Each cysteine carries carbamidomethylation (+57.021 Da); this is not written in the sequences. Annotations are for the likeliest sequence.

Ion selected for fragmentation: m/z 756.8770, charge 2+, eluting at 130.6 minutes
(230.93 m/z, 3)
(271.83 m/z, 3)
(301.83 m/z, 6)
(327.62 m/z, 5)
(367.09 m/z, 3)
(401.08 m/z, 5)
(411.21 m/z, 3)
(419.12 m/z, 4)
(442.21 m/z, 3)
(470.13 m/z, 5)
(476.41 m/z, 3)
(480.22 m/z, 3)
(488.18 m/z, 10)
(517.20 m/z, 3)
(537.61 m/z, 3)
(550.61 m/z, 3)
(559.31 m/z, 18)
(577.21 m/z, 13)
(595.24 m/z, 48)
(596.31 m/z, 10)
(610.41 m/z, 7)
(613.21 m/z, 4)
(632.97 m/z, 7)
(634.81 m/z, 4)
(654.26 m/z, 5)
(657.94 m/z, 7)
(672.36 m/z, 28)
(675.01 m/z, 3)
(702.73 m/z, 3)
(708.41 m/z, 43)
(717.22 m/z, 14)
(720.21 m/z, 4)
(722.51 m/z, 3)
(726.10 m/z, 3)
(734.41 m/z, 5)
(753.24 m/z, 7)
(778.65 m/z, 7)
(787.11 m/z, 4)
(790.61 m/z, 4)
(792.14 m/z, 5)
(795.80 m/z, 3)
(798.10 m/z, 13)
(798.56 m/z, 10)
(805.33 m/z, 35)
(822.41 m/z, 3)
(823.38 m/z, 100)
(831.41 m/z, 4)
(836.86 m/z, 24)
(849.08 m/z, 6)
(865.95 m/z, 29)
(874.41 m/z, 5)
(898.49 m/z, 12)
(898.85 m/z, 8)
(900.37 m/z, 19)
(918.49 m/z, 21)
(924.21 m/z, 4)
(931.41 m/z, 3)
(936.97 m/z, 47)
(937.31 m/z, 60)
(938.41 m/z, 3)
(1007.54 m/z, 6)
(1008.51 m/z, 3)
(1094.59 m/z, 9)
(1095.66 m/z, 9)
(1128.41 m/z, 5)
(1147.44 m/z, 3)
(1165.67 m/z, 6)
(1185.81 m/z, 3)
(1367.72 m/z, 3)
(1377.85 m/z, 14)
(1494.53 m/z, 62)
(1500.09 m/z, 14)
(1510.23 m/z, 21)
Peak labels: 367.09: y3; 419.12: b4; 480.22: y4-H2O; 488.18: b5-H2O; 559.31: b6-H2O; 577.21: b6; 595.24: y5; 596.31: y5 isotope; 632.97: y12++; 672.36: b7-H2O; 708.41: y6; 805.33: b8; 823.38: y7; 900.37: b9-H2O; 918.49: b9; 1007.54: y9; 1008.51: y9 isotope; 1094.59: y10; 1165.67: y11
Suggested sequence: FTVASAIDLPMGYK (confidence 99%)
Monoisotopic mass: 1511.7694 Da; Precursor error: -19.8 ppm; Cleavages seen: 9 of 13; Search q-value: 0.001; From protein: DctP3: TRAP dicarboxylate transporter periplasmic binding protein (dctP3, K0NCX9); Observed mass: 1511.739 Da; Order not fixed by the main ion series: F1-T2, P10-M11, G12-K14

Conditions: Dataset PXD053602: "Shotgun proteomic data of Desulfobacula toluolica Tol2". Biological source: Desulfobacula toluolica Tol2. The sample: strain: Tol2; material: cells. The enzyme used for digestion was trypsin. Data acquired on Bruker Daltonics amaZon series. Low-resolution MS/MS; allow 0.5 m/z on fragment masses.